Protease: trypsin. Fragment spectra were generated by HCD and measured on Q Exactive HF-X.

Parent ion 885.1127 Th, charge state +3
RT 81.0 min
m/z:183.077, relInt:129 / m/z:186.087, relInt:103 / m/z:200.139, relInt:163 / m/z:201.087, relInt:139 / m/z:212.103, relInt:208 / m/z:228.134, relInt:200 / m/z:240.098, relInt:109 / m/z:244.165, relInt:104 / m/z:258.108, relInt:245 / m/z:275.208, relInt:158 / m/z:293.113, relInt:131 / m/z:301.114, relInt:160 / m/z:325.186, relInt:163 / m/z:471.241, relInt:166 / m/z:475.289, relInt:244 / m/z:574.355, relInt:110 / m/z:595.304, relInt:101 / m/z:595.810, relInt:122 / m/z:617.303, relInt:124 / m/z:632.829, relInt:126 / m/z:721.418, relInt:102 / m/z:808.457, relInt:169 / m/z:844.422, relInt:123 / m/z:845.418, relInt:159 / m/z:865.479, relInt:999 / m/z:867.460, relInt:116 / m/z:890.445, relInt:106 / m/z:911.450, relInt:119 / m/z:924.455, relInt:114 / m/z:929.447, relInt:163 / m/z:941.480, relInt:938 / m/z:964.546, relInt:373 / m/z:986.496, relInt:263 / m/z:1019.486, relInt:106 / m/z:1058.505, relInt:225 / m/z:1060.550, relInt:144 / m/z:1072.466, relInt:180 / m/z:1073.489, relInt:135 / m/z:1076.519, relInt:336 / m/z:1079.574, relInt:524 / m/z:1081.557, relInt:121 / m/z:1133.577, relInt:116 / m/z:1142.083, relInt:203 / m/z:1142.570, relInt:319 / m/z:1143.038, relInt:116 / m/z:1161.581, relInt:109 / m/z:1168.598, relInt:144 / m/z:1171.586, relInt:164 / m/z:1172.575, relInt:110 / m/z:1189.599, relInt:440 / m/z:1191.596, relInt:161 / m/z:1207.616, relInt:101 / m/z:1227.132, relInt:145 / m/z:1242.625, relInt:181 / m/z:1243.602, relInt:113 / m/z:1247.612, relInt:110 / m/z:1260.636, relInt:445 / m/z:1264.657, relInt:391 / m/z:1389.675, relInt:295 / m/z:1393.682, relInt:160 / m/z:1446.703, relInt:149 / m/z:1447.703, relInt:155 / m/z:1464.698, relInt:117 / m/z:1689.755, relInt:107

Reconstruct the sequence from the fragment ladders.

Charge 3+ and m/z 885.1127 put the neutral mass of the precursor at 2652.316 Da.

y ladder, starting at 19.018 for water plus a proton, read from the C-terminus:
y2 275.208: +256.190 = a gap consistent with K + K
y4 475.289: +200.081 = a gap consistent with A + E, or C + P
y5 574.355: +99.066 = V
y6 721.418: +147.063 = F
y7 808.457: +87.039 = S
y8 865.479: +57.022 = G
y9 964.546: +99.067 = V
y10 1079.574: +115.028 = D
y12 1264.657: +185.083 = a gap consistent with A + N, or G + Q
MH+ exceeds the last y ion by 1388.67, corresponding to a gap, not read here

For the b series, read from the N-terminus and start from a proton (1.007):
b2 201.087: +200.080 = a gap consistent with A + E, or C + P
b3 258.108: +57.021 = G
b ion 929.447: +671.339 = a gap, not read here
b ion 1076.519: +147.072 = F
b ion 1189.599: +113.080 = L/I
b ion 1260.636: +71.037 = A
b ion 1389.675: +129.039 = E
b ion 1446.703: +57.028 = G

Given the precursor mass, the b ion at 1446.703 and the y ion at 1079.574 break bonds that are 128.05 apart: Q

What the steps support is [200.080 Da]G[671.339 Da]FLAEGQDVGSFV[200.081 Da][256.190 Da]; they leave the rest open. Each L may be isoleucine.

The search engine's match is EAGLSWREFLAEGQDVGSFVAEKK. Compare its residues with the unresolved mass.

200.080: EA, 200.080 by calculation
671.339: LSWRE, 671.339 by calculation
200.081: AE, 200.080 by calculation
256.190: KK, 256.190 by calculation
Calculated mass 2652.318 Da; observed 2652.316 Da.

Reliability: 99%
Peak labels: 183.077 = b2-H2O, 186.087 = int(GQ), 201.087 = b2, 240.098 = b3-H2O, 258.108 = b3, 275.208 = y2, 301.114 = int(GQD), 475.289 = y4, 574.355 = y5, 595.304 = b10 2+, 595.810 = y11-NH3 2+, 632.829 = y12 2+, 721.418 = y6, 808.457 = y7, 865.479 = y8, 929.447 = b8, 964.546 = y9, 1058.505 = b9-H2O, 1076.519 = b9, 1079.574 = y10, 1142.083 = y20 2+, 1171.586 = b10-H2O, 1172.575 = b10-NH3, 1189.599 = b10, 1227.132 = y22 2+, 1242.625 = b11-H2O, 1243.602 = b11-NH3, 1260.636 = b11, 1264.657 = y12, 1389.675 = b12, 1446.703 = b13, 1447.703 = y14-NH3